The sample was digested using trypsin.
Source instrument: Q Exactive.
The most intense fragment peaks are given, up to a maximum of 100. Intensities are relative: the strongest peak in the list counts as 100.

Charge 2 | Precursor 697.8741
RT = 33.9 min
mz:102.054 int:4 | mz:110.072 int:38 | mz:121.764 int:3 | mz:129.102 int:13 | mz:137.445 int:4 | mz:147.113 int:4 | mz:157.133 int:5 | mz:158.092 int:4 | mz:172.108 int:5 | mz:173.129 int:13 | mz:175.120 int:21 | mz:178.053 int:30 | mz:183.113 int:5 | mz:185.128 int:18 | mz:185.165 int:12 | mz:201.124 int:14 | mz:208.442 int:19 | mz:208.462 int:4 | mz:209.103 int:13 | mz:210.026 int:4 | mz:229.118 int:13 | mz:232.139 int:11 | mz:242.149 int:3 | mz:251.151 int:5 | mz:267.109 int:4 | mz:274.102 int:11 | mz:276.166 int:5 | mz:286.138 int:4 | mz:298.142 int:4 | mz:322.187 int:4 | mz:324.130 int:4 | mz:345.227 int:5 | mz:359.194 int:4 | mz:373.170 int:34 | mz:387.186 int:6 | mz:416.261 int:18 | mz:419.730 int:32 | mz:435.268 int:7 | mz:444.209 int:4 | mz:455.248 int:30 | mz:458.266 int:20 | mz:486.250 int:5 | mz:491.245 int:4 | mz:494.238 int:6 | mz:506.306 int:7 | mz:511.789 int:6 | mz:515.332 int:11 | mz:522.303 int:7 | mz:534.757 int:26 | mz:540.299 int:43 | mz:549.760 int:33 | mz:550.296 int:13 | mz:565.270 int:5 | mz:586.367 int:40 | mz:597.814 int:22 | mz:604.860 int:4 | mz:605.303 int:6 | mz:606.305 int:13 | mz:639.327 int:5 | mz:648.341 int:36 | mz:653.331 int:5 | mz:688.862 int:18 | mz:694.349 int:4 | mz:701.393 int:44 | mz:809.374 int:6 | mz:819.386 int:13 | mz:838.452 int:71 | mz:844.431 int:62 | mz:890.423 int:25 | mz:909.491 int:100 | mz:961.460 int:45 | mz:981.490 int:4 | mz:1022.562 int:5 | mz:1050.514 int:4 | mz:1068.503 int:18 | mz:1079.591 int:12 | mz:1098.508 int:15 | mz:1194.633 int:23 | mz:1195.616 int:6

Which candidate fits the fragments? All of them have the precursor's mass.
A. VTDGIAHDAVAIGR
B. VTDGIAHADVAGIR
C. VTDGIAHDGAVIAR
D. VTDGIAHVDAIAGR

Candidate A: VTDGIAHDAVAIGR. The number of matched b and y ions is 24 for A, 21 for B, 19 for C and 19 for D.

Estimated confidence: 0.99
Peak assignments: 909.491 y9 | 838.452 y8 | 961.460 b10-H2O | 701.393 y7 | 540.299 y11 2+ | 586.367 y6 | 110.072 imm. H | 648.341 y13 2+ | 373.170 b4 | 419.730 y8 2+ | 455.248 y9 2+ | 1194.633 y12 | 597.814 y12 2+ | 175.120 y1 | 416.261 y4 | 688.862 p-H2O 2+ | 201.124 b2 | 173.129 a2 | 209.103 internal-AH | 1079.591 y11 | 232.139 y2 | 515.332 y5 | 274.102 internal-TDG | 387.186 internal-TDGI | 511.789 y10 2+ | 809.374 b8 | 486.250 b5 | 639.327 y13-H2O 2+ | 1022.562 y10 | 345.227 y3 | 183.113 b2-H2O | 694.349 b7 | 298.142 b3-H2O | 322.187 internal-IAH | 1050.514 b11 | 158.092 y1-NH3 | 286.138 internal-DGI | 324.130 internal-AHD | 242.149 internal-GIA
Apparently also in the isolation window: ALLHAAEVADETR [z=2] - 185.128 b2 | 276.166 y2 | 435.268 b4 | 506.306 b5 | 819.386 y7 | 890.423 y8 | 1098.508 y10